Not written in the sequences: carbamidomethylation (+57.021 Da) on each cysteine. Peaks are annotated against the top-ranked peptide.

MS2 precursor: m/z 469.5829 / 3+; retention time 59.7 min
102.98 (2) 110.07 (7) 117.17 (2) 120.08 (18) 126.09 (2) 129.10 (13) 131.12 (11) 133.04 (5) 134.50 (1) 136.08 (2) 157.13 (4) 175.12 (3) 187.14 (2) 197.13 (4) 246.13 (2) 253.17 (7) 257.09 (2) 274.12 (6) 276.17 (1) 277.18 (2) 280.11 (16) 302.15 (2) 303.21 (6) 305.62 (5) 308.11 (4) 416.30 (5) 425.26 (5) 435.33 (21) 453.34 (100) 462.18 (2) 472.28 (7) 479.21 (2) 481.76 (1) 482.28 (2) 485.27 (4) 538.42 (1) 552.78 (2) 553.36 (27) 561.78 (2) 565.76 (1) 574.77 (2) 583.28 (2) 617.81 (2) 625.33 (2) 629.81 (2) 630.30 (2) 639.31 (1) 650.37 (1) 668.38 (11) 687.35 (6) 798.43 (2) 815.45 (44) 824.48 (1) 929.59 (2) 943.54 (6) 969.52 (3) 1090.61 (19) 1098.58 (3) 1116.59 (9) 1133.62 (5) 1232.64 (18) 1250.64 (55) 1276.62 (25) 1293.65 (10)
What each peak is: nothing assigned
Plausible peptides: unidentified

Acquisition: Species: Mus musculus. Sample conditions: genotype: PABPN1 knockdown (shRNA); extract: acetyl-lysine peptide enrichment. Digestion was done with trypsin. The spectra were recorded on Q Exactive.